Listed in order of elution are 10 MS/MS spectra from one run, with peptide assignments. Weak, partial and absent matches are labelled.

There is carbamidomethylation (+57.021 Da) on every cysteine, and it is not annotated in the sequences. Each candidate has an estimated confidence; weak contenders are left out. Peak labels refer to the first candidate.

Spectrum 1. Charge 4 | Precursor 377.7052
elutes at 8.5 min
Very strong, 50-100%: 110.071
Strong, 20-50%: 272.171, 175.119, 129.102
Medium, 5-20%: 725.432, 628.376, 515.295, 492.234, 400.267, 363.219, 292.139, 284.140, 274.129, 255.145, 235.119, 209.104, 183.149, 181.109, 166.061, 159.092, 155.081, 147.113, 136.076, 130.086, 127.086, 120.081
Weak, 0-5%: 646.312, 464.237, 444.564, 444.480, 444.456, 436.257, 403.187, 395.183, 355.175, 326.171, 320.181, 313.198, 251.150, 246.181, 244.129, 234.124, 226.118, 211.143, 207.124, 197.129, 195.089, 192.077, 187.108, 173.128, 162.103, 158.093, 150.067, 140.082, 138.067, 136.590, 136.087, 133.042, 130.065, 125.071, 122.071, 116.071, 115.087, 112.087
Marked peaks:
mz,ion
175.12,y1+ +R
272.17,y2+ +P
136.59,y2++
400.27,y3+ +K
515.30,y4+ +D
628.38,y5+ +I
725.43,y6+ +P
363.22,y6++
155.08,b2+ +GP
292.14,b3+ +H
646.31,b6+ +PWA
158.09,y1-NH3+
255.15,y2-NH3+
274.13,b3-H2O+
127.09,a2+
181.11,internal-AH-CO
183.15,internal-PI-CO
207.12,internal-PH-CO
209.10,internal-AH
211.14,internal-PI
235.12,internal-PH
244.13,internal-DK
284.14,internal-PW
326.17,internal-PID
355.18,internal-PWA
395.18,internal-WAH
492.23,internal-HPWA
110.07,imm H
112.09,imm R-NH3
159.09,imm W
Suggested sequence: GPHPWAHPIDKPR, probability 0.99

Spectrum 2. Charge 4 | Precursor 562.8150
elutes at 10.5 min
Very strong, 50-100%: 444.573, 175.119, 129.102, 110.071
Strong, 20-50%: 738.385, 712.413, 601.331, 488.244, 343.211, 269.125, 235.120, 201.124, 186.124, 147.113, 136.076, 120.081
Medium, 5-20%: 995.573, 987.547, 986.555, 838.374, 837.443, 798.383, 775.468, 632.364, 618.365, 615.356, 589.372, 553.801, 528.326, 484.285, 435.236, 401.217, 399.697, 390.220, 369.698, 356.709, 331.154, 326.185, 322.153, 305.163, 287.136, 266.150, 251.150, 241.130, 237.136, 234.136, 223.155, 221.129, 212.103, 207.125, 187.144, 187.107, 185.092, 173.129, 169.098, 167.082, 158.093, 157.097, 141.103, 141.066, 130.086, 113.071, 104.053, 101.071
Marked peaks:
mz,ion
175.12,y1+ +R
343.21,y3+ +PA
528.33,y5+ +GK
615.36,y6+ +S
712.41,y7+ +P
356.71,y7++
995.57,y10+ +PSV
158.09,y1-NH3+
326.19,y3-NH3+
201.12,a2+
322.15,internal-PSH
435.24,internal-PSHI
110.07,imm H
Suggested sequence: DLKPSHIEPHVPSVPSGKPAR, probability 0.90

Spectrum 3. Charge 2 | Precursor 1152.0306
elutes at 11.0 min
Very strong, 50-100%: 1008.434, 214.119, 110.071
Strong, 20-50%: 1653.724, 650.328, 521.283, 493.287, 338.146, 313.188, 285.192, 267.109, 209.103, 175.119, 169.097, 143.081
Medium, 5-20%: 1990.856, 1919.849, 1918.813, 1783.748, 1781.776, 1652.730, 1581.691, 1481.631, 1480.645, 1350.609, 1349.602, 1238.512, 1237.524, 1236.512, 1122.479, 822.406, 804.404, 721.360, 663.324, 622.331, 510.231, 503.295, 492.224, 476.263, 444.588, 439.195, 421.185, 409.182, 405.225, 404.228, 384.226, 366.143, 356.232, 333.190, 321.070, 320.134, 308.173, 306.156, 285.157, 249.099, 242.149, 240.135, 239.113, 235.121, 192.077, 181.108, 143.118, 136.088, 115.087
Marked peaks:
mz,ion
175.12,y1+ +R
333.19,y3+ +GT
404.23,y4+ +A
503.30,y5+ +V
663.32,y6+ +C
1008.43,y9+ +GQC
1122.48,y10+ +N
1236.51,y11+ +N
1349.60,y12+ +I
1480.65,y13+ +M
1581.69,y14+ +T
1652.73,y15+ +A
1781.78,y16+ +E
1918.81,y17+ +H
143.08,b2+ +AA
214.12,b3+ +A
313.19,b4+ +V
384.23,b5+ +A
521.28,b6+ +H
650.33,b7+ +E
721.36,b8+ +A
822.41,b9+ +T
804.40,b9-H2O+
115.09,a2+
285.19,a4+
356.23,a5+
493.29,a6+
622.33,a7+
181.11,internal-AH-CO
209.10,internal-AH
239.11,internal-HE-CO
242.15,internal-AAV
249.10,internal-HE-H2O
267.11,internal-HE
308.17,internal-VAH
320.13,internal-AHE-H2O
321.07,internal-CC
338.15,internal-AHE
409.18,internal-AHEA
439.20,internal-HEAT
110.07,imm H
1237.52,y11+ iso1
1350.61,y12+ iso1
1653.72,y15+ iso1
Suggested sequence: AAAVAHEATMINNGQCCVAGTR selected as M+1, probability 0.99

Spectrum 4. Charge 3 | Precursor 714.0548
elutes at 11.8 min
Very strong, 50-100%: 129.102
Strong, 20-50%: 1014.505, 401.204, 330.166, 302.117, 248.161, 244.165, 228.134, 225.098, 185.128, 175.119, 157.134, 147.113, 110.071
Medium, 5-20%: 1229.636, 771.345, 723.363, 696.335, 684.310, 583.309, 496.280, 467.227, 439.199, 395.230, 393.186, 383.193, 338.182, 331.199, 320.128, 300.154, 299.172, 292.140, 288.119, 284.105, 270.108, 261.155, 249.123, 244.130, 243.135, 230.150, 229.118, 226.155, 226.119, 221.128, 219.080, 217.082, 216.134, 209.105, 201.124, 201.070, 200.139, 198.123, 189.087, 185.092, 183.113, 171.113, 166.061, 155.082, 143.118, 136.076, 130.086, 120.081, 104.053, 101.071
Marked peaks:
mz,ion
147.11,y1+ +K
244.17,y2+ +P
331.20,y3+ +S
723.36,y6+ +TYQ
1014.51,y9+ +PGH
1229.64,y11+ +SK
185.13,b2+ +LA
401.20,b4+ +TD
129.10,y1-H2O+
130.09,y1-NH3+
226.16,y2-H2O+
221.13,y4-H2O++
383.19,b4-H2O+
496.28,b5-H2O+
157.13,a2+
270.11,internal-ATD-H2O
288.12,internal-ATD
292.14,internal-PGH
299.17,internal-AVQ
300.15,internal-DLA
330.17,internal-TDL
393.19,internal-PGHT
684.31,internal-PGHTYQ
101.07,imm Q
110.07,imm H
136.08,imm Y
Suggested sequence: LATDLAVQVSKPGHTYQSPK, probability 0.90

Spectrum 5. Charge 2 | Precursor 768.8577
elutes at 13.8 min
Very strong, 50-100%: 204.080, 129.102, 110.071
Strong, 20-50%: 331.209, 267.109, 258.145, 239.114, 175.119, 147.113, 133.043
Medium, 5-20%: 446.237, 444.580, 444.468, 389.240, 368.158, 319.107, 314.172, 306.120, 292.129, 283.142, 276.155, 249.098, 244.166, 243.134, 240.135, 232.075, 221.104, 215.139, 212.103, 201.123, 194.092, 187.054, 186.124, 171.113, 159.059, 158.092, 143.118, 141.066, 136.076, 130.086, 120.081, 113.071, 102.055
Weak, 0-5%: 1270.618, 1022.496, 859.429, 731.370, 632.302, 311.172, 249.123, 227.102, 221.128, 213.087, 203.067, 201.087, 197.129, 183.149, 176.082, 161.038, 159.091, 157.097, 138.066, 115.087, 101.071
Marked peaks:
mz,ion
175.12,y1+ +R
331.21,y3+ +GV
446.24,y4+ +D
632.30,y6+ +AD
731.37,y7+ +V
859.43,y8+ +Q
1022.50,y9+ +Y
1270.62,y11+ +TF
267.11,b2+ +HE
368.16,b3+ +T
158.09,y1-NH3+
249.10,b2-H2O+
239.11,a2+
101.07,imm Q
102.06,imm E
110.07,imm H
120.08,imm F
136.08,imm Y
Suggested sequence: HETFYQVADDGVR, probability 0.99

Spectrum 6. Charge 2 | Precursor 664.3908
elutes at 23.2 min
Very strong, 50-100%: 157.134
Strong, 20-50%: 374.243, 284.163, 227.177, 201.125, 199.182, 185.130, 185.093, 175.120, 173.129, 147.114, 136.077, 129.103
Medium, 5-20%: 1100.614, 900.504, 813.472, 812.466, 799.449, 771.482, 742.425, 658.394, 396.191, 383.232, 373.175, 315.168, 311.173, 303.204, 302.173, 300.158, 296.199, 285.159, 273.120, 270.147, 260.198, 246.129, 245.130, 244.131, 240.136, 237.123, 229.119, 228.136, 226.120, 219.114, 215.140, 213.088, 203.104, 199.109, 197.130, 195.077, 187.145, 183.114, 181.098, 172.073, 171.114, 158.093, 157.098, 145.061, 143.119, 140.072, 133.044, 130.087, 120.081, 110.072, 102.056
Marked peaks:
mz,ion
147.11,y1+ +K
303.20,y3+ +GV
374.24,y4+ +A
658.39,y7+ +GNI
771.48,y8+ +L
185.13,b2+ +AI
129.10,y1-H2O+
130.09,y1-NH3+
311.17,b4-H2O+
157.13,a2+
226.12,internal-SGV-H2O
228.14,internal-AGV
244.13,internal-SGV
285.16,internal-LGN
300.16,internal-ELG
373.18,internal-SGVE
102.06,imm E
Suggested sequence: AISGVELGNIAGVK, probability 0.99

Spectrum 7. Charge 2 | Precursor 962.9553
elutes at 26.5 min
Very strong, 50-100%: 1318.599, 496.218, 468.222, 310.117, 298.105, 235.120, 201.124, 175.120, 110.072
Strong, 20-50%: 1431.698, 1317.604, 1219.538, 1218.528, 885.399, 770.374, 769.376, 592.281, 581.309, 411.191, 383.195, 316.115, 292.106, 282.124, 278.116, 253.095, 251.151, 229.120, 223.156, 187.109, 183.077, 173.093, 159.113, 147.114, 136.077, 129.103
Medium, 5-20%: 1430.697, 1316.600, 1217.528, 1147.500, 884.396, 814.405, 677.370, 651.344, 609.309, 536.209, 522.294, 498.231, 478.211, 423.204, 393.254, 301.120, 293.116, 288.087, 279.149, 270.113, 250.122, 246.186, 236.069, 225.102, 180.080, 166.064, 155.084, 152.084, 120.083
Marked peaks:
mz,ion
175.12,y1+ +R
769.38,y7+
884.40,y8+ +D
1217.53,y11+ +AFD
1316.60,y12+ +V
187.11,b2+ +SV
496.22,b5+ +GDH
478.21,b5-H2O+
159.11,a2+
468.22,a5+
278.12,internal-YGG
310.12,internal-GDH
423.20,internal-GDHI
110.07,imm H
120.08,imm F
136.08,imm Y
Suggested sequence: SVGDHIVAFDDMYGGSVR, probability 0.90

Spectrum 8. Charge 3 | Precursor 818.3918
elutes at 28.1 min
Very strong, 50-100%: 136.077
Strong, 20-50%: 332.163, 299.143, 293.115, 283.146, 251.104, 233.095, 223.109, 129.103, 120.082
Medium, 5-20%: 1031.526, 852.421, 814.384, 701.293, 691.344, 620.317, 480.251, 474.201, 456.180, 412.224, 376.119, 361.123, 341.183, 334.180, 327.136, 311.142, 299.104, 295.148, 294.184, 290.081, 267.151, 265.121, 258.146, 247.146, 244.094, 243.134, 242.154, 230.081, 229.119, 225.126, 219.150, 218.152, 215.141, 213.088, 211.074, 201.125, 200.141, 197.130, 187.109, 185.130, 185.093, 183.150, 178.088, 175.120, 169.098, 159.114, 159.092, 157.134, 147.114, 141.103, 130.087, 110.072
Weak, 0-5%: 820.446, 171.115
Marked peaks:
mz,ion
147.11,y1+ +K
218.15,y2+ +A
620.32,y5+ +CEL
691.34,y6+ +A
1031.53,y9+ +PDK
251.10,b2+ +YS
129.10,y1-H2O+
130.09,y1-NH3+
200.14,y2-H2O+
201.13,y2-NH3+
233.10,b2-H2O+
332.16,b3-H2O+
223.11,a2+
157.13,internal-LA-CO
159.11,internal-SV-CO
169.10,internal-SV-H2O
185.09,internal-PD-CO
185.13,internal-LA
187.11,internal-SV
213.09,internal-PD
215.14,internal-EI-CO
219.15,internal-VF-CO
225.13,internal-EI-H2O
243.13,internal-EI
244.09,internal-EN
247.15,internal-VF
265.12,internal-YE-CO
283.15,internal-FY-CO
290.08,internal-CE
293.12,internal-YE
299.14,internal-YY-CO
311.14,internal-FY
327.14,internal-YY
334.18,internal-SVF
341.18,internal-PDK
361.12,internal-ACE
412.22,internal-PDKA
456.18,internal-YYE
474.20,internal-ACEL
701.29,internal-PDKACE
120.08,imm F
136.08,imm Y
Suggested sequence: YSVFYYEIENNPDKACELAK, probability 0.90

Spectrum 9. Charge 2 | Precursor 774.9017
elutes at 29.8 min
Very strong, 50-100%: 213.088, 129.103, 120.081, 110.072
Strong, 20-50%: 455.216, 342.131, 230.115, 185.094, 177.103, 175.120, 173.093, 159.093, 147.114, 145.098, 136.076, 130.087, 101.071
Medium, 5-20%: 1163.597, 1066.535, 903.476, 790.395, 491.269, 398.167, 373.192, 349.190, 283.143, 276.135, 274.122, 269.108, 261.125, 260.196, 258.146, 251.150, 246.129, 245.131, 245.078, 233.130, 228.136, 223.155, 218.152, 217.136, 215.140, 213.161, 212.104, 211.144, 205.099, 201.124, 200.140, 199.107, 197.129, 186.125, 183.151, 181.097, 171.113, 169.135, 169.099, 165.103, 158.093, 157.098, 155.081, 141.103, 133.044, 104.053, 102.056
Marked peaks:
mz,ion
147.11,y1+ +K
218.15,y2+ +A
491.27,y4+ +CI
173.09,b2+ +TA
230.12,b3+ +G
129.10,y1-H2O+
130.09,y1-NH3+
200.14,y2-H2O+
201.12,y2-NH3+
155.08,b2-H2O+
212.10,b3-H2O+
145.10,a2+
276.14,internal-AGF
342.13,internal-PDE
373.19,internal-FQP
455.22,internal-PDEL
101.07,imm Q
102.06,imm E
120.08,imm F
133.04,imm C(cam)
Suggested sequence: TAGFQPDELVCIAK, probability 0.80

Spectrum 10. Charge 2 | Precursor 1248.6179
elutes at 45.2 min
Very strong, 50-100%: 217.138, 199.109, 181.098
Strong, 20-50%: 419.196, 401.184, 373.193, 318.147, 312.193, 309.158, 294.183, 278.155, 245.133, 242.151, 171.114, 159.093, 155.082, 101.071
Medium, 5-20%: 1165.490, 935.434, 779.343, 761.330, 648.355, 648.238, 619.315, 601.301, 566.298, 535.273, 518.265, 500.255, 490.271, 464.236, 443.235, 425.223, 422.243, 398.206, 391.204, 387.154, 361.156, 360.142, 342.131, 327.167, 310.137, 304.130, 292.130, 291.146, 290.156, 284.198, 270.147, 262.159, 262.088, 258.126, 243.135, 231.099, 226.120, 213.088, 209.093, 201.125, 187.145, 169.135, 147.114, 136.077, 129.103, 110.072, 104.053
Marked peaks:
mz,ion
147.11,y1+ +K
278.16,y2+ +M
464.24,y3+ +W
535.27,y4+ +A
648.36,y5+ +I
935.43,y8+ +GDD
245.13,b2+ +ML
373.19,b3+ +Q
129.10,y1-H2O+
217.14,a2+
294.18,internal-PTI-H2O
309.16,internal-QPT-H2O
312.19,internal-PTI
318.15,internal-PGY
327.17,internal-QPT
361.16,internal-VTC
387.15,internal-VGDD
419.20,internal-PGYT
518.27,internal-PGYTV
619.32,internal-PGYTVT
101.07,imm Q
104.05,imm M
136.08,imm Y
159.09,imm W
Suggested sequence: MLQPTIPGYTVTCVGDDIAWMK, probability 0.90

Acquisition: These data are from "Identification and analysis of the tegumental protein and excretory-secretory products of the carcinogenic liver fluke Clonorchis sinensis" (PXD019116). Species in the dataset: Rattus norvegicus and Clonorchis sinensis. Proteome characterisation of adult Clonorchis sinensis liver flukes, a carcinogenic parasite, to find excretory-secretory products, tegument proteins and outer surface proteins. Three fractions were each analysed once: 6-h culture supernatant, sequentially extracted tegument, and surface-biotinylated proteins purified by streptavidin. Proteins in urea lysis buffer were acetone precipitated, reduced, alkylated and trypsin digested, then desalted on Strata X SPE. NanoLC (EASY-nLC 1000, C18) coupled to an LTQ Orbitrap Elite, data-dependent top-20 HCD. Recorded for this sample: time: adult stage. Protease: trypsin. Data were collected on LTQ Orbitrap Elite.